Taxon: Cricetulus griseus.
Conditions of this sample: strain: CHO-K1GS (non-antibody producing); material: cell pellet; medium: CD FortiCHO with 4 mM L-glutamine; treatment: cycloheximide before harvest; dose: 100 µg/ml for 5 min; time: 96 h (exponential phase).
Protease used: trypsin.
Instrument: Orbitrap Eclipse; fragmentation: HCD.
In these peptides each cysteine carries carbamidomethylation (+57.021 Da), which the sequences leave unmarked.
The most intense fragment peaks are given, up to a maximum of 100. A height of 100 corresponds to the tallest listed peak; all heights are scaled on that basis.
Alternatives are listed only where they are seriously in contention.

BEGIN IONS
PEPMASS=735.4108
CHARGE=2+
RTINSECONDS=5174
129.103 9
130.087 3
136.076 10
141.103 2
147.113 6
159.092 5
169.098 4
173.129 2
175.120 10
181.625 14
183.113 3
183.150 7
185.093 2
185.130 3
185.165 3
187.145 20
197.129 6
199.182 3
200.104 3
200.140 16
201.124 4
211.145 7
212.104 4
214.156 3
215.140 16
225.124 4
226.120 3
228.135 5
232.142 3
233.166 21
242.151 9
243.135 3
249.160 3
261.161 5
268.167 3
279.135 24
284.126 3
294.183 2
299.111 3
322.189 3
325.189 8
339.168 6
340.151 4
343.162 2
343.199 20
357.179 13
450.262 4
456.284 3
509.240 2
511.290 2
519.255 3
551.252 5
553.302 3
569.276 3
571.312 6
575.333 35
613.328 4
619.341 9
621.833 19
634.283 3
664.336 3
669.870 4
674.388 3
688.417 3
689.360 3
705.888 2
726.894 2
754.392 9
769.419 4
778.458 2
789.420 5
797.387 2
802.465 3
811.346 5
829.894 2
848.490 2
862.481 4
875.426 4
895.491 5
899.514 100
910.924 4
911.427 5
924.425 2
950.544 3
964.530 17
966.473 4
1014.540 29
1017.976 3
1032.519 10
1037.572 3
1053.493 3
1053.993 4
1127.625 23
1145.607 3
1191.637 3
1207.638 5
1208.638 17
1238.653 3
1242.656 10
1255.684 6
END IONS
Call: TLQLDPNIPGVFR (confident)
Elemental formula: C67H108N18O19; Calculated monoisotopic mass: 1468.8038 Da; Precursor mass error: +2.2 ppm; Order not shown by the fragments: T1-L2, P9-V11
Peak labels: y1 (175.120) | int. IP-CO (183.150) | a2 (187.145) | b2-H2O (197.129) | int. NI-CO (200.140) | int. IP (211.145) | int. PN (212.104) | int. LQ-CO (214.156) | b2 (215.140) | int. NI (228.135) | int. LQ (242.151) | int. IPG (268.167) | y2 (322.189) | b3-H2O (325.189) | b3 (343.199) | int. QLD (357.179) | y8 2+ (450.262) | b4 (456.284) | b5-H2O (553.302) | b5 (571.312) | y5 (575.333) | y11-H2O 2+ (619.341) | y6 (688.417) | precursor-NH3 2+ (726.894) | y7 (802.465) | b8 (895.491) | y8 (899.514) | y9 (1014.540) | y10 (1127.625) | y11-NH3 (1238.653) | y11 (1255.684)